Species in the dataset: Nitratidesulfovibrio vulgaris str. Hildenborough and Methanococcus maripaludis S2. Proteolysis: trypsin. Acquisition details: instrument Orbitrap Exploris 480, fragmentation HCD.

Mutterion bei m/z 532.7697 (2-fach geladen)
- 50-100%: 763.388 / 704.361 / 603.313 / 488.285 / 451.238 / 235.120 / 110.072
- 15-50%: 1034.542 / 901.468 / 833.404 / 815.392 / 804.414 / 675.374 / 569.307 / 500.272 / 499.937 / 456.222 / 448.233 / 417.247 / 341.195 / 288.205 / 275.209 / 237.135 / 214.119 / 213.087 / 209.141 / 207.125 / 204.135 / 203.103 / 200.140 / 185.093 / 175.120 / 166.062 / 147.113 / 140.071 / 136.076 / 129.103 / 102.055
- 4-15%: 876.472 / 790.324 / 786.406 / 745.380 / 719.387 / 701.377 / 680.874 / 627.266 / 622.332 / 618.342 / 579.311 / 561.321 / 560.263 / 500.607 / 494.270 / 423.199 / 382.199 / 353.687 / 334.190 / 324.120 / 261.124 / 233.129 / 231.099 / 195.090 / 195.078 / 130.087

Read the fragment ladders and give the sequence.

With a charge of 2+, the precursor at m/z 532.7697 amounts to 1063.525 Da as a neutral molecule.

y-ion series, C-terminus onward, starting at 19.018 (water plus a proton):
y1 147.113: +128.095 = K
y2 275.209: +128.096 = K
y(n) 618.342: +343.133 = an unresolved gap
y(n) 675.374: +57.032 = G
y(n) 804.414: +129.040 = E
y(n) 901.468: +97.054 = P
From the last y ion up to MH+: 163.06 = Y

b ions: N-terminus first, starting mass one proton (1.007):
b2 261.124: +260.117 = a mass that would fit L/I + M(+15.99), or P + Y
b(n) 790.324: +529.200 = an unresolved gap
What remains between the final b ion and the whole peptide (MH+, less water)? 256.20 = tentatively K + K

Together the steps give YPEG<343.133>KK, with each open stretch written as its mass.

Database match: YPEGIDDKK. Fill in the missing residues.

343.133 = IDD (calculated 343.138)
Whole peptide: calculated 1063.519 Da, measured 1063.525.

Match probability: 99%
Explained peaks:
* 102.055 = Imm-E
* 129.103 = y1-H2O
* 130.087 = y1-NH3
* 136.076 = Imm-Y
* 147.113 = y1
* 233.129 = a2
* 261.124 = b2
* 275.209 = y2
* 451.238 = y8++
* 618.342 = y5
* 627.266 = internal PEGIDD
* 675.374 = y6
* 786.406 = y7-H2O
* 790.324 = b7
* 804.414 = y7
* 901.468 = y8
Probable co-eluting peptide: ETETDAEIR (2+), giving y1 175.120, b2 231.099, y2 288.205, y3 417.247, y4 488.285, y5 603.313, y6 704.361, y7 833.404